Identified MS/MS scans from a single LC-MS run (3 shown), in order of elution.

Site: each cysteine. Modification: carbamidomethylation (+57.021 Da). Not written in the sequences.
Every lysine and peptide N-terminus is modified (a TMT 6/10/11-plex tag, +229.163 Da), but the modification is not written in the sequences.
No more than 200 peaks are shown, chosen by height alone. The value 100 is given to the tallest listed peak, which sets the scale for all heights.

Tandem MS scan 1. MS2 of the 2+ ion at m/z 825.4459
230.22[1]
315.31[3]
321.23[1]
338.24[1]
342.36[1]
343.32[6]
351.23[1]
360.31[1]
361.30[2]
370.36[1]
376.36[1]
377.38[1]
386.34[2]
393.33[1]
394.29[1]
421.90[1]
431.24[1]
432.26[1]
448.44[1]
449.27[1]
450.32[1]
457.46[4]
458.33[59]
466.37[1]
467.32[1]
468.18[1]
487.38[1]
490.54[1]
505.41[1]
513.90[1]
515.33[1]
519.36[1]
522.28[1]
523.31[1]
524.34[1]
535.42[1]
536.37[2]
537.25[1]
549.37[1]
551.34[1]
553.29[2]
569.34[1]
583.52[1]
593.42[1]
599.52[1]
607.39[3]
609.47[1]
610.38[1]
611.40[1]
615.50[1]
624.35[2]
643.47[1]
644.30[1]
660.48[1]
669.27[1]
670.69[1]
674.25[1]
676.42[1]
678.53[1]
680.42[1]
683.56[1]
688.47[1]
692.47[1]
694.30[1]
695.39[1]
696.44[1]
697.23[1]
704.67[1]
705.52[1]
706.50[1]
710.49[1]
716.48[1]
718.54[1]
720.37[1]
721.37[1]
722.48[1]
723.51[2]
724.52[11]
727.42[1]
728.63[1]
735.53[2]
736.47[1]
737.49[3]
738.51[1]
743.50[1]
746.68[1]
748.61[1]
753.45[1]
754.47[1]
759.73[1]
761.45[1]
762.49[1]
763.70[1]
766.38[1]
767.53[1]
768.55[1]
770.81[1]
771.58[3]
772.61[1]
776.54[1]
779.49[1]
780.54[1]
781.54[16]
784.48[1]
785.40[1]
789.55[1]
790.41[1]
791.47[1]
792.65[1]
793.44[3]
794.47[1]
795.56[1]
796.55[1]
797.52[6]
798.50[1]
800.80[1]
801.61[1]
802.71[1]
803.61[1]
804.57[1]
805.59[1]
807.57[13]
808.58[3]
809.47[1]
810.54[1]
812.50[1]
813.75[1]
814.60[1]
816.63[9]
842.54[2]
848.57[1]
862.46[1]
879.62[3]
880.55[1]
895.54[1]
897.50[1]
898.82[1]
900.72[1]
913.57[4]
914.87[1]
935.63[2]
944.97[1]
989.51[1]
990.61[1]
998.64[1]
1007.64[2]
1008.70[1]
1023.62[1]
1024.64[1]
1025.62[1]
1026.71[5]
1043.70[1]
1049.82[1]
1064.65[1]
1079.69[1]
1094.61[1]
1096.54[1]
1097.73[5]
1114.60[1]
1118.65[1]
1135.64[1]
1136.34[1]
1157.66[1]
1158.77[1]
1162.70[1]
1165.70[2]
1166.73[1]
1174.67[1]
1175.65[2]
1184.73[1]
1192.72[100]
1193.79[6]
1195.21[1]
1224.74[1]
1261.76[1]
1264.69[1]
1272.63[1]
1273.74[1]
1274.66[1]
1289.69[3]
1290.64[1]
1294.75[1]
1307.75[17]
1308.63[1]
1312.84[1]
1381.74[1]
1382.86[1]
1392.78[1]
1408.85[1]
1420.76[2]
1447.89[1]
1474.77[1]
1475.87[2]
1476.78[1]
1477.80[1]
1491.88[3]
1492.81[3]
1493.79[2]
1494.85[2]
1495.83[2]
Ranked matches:
1. LN[Deamidated]GQQAALASQYR (near certain)
Assignments: 624.35: y5, 737.49: y6 +L, 879.62: y8 +AA, 1192.72: y11 +GQQ, 1307.75: y12 +N[Deamidated], 343.32: b1 +L, 458.33: b2 +N[Deamidated], 771.58: b5 +GQQ, 913.57: b7 +AA, 1026.71: b8 +L, 1097.73: b9 +A, 1475.87: b12 +SQY, 536.37: y4-NH3, 607.39: y5-NH3, 1175.65: y11-NH3, 1289.69: y12-H2O, 315.31: a1, 816.63: precursor-H2O²⁺, 537.25: y4-NH3+i, 738.51: y6+i, 772.61: b5+i, 880.55: y8+i, 1193.79: y11+i, 1290.64: y12-H2O+i, 1308.63: y12+i, 1476.78: b12+i

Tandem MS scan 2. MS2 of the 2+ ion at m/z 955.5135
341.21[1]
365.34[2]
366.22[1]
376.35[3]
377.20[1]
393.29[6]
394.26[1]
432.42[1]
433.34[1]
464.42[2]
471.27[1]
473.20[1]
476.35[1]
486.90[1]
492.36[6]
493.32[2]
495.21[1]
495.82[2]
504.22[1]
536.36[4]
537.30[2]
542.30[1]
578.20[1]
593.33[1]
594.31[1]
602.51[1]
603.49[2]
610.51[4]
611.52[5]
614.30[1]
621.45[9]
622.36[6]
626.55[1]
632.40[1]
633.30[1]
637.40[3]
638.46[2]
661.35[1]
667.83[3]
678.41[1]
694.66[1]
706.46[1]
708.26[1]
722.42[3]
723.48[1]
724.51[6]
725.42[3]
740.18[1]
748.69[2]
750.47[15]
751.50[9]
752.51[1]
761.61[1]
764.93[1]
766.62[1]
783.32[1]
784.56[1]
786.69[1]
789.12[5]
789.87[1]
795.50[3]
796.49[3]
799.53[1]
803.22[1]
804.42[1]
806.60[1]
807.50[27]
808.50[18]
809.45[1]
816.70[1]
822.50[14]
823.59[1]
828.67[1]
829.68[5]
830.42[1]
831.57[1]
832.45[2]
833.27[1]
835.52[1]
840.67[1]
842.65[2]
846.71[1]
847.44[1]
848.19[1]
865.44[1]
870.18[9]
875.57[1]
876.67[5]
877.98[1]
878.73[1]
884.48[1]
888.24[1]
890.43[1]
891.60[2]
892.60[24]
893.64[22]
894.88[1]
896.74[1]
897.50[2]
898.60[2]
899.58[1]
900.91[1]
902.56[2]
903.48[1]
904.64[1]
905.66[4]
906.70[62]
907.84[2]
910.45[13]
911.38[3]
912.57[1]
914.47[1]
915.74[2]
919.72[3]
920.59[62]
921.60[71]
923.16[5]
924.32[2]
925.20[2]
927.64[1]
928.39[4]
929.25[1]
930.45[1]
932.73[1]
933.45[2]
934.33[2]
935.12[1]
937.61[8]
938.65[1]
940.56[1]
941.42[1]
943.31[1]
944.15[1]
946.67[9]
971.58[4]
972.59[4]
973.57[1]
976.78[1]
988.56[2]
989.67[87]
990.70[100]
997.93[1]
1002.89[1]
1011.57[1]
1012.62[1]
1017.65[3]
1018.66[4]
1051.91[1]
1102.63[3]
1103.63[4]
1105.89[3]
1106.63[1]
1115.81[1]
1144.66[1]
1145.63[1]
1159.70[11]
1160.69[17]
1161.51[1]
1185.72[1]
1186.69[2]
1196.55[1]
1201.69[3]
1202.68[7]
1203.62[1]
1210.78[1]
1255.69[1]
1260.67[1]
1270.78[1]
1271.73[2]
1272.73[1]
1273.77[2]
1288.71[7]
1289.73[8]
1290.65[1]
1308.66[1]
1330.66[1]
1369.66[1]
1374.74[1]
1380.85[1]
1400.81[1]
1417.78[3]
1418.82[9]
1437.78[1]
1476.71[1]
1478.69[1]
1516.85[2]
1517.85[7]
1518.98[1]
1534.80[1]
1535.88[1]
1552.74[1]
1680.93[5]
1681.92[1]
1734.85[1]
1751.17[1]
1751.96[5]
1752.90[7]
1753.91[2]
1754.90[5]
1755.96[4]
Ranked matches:
1. YVEEGLPPASTCK as its M+1 isotope (near certain)
Assignments: 376.35: y1 +K, 536.36: y2 +C, 637.40: y3 +T, 724.51: y4 +S, 795.50: y5 +A, 892.60: y6 +P, 989.67: y7 +P, 1102.63: y8 +L, 1159.70: y9 +G, 1288.71: y10 +E, 1417.78: y11 +E, 1516.85: y12 +V, 393.29: b1 +Y, 492.36: b2 +V, 621.45: b3 +E, 750.47: b4 +E, 807.50: b5 +G, 920.59: b6 +L, 1017.65: b7 +P, 971.58: y7-H2O, 972.59: y7-NH3, 1271.73: y10-NH3, 603.49: b3-H2O, 902.56: b6-H2O, 365.34: a1, 464.42: a2, 722.42: a4, 377.20: y1+i, 394.26: b1+i, 493.32: b2+i, 537.30: y2+i, 725.42: y4+i, 751.50: b4+i, 903.48: b6-H2O+i, 973.57: y7-NH3+i

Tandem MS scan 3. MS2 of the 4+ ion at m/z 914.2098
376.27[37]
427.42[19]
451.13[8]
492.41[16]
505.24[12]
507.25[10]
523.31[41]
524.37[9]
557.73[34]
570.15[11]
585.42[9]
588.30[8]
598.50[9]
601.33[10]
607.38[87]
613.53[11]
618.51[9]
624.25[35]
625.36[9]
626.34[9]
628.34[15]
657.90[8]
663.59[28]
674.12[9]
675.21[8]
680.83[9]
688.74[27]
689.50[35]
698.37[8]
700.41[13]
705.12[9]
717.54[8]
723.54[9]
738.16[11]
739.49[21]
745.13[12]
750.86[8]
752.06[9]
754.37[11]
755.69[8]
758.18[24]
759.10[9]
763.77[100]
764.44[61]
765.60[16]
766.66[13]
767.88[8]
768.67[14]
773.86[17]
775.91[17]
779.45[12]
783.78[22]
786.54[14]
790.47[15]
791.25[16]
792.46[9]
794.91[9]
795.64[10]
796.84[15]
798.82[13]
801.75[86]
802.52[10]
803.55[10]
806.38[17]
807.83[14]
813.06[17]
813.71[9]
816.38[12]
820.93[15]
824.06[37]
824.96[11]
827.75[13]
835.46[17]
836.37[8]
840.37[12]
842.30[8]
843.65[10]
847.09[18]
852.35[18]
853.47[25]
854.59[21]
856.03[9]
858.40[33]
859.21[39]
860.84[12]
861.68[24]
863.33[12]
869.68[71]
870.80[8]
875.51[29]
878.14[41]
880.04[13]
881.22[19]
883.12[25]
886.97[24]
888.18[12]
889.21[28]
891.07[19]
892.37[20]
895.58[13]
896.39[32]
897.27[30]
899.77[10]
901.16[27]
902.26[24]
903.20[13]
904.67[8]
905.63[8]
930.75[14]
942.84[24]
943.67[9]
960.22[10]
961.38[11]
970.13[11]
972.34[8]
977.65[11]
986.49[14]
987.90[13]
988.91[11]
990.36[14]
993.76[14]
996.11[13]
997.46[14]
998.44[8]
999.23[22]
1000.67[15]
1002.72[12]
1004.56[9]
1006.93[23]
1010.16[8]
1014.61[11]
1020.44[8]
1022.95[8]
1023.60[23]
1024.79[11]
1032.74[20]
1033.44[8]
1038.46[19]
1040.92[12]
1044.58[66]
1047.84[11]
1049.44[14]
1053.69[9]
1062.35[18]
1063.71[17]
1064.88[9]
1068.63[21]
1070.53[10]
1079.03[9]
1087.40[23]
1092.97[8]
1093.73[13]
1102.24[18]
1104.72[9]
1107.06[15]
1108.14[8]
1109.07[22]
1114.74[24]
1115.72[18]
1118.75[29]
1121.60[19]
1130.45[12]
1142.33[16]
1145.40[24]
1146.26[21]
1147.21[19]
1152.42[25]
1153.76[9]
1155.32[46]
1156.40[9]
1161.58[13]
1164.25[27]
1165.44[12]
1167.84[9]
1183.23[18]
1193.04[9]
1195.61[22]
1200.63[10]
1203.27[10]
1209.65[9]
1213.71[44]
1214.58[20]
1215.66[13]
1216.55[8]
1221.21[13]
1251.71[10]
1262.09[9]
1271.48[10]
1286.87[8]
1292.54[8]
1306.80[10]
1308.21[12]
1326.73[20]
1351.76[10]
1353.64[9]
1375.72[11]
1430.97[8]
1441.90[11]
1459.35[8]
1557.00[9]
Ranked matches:
1. SPEEVTELVLDNCLCVNGEIEGLNDTFK as its M+1 isotope (very likely)
2. SPEEVTELVLDNCLCVN[Deamidated]GEIEGLNDTFK (long shot)
Assignments (best match): 376.27: y1 +K, 523.31: y2 +F, 624.25: y3 +T, 739.49: y4 +D, 853.47: y5 +N, 1023.60: y7 +GL, 1164.25: y18²⁺, 1213.71: b9, 1044.58: b16²⁺, 607.38: b9²⁺ or y3-NH3, 1326.73: b10 or y21²⁺, 1441.90: y23²⁺ or b11, 524.37: y2+i, 625.36: y3+i, 1024.79: y7+i, 1214.58: b9+i

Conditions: The material is from Homo sapiens. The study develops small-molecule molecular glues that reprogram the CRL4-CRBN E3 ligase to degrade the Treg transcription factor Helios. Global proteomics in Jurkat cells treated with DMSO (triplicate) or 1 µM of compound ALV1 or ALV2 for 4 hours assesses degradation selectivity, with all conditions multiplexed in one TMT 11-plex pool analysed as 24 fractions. The sample: run type: fraction series; strain: Jurkat; material: cells; health: T-cell acute lymphoblastic leukemia cell line; time: 4 hours; tmt channels: vehicle (DMSO) x3, ALV1 1 µM, ALV2 1 µM; fraction: 11. Proteolysis was carried out with trypsin. MS instrument: Orbitrap Fusion Lumos | fragmentation: CID. Fragment masses are of low resolution, good to about 0.5 m/z.